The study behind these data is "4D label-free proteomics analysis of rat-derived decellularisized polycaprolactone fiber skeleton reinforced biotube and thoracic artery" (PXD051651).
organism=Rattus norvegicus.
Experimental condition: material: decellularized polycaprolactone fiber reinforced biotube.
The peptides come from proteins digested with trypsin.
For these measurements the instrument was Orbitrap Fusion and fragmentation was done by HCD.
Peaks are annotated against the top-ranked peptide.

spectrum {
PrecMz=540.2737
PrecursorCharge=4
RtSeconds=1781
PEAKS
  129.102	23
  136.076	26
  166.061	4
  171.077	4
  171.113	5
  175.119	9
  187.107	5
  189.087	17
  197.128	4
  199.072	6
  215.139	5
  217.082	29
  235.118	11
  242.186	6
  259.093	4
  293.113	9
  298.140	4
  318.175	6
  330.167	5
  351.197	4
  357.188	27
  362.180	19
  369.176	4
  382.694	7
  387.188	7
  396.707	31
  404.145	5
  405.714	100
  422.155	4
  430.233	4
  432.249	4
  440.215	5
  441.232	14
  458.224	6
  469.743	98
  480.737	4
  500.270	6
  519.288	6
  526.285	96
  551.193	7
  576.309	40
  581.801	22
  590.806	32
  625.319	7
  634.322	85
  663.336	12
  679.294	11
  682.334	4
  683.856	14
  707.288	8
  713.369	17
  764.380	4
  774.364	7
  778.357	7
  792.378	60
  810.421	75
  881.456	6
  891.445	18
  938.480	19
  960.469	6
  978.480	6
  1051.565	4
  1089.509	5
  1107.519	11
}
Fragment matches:
m/z 136.076: imm(Y)
m/z 171.113: LG internal
m/z 175.119: y1
m/z 187.107: VS internal
m/z 189.087: SE-CO internal
m/z 199.072: SE-H2O internal
m/z 217.082: SE internal
m/z 235.118: PH internal
m/z 242.186: b2
m/z 259.093: EE internal
m/z 293.113: EY internal
m/z 330.167: SEL internal
m/z 351.197: y11^3
m/z 357.188: y7^2
m/z 369.176: KEE-H2O internal
m/z 387.188: KEE internal
m/z 396.707: y8-H2O^2
m/z 404.145: EEY-H2O internal
m/z 405.714: y8^2
m/z 422.155: EEY internal
m/z 441.232: y9^2
m/z 469.743: y10^2
m/z 480.737: b8-H2O^2
m/z 500.270: b4
m/z 519.288: y5
m/z 526.285: y11^2
m/z 576.309: y6
m/z 581.801: y12-H2O^2
m/z 590.806: y12^2
m/z 625.319: y13-H2O^2
m/z 634.322: y13^2
m/z 663.336: b5
m/z 682.334: y19^3
m/z 683.856: y14^2
m/z 713.369: y7
m/z 764.380: a6
m/z 774.364: b6-H2O
m/z 792.378: b6
m/z 810.421: y8
m/z 881.456: y9
m/z 891.445: b7
m/z 938.480: y10
m/z 960.469: b8-H2O
m/z 978.480: b8
m/z 1051.565: y11
m/z 1089.509: b9-H2O
m/z 1107.519: b9
Candidate sequences:
* IKEEYEVSELGAPHGSASVR	99%
Modifications: none
Elemental formula: C93H148N26O33
Calculated monoisotopic mass: 2157.0702 Da
Error: -2.1 ppm
Intensity explained: 89%
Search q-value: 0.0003
Neutral mass: 2157.066 Da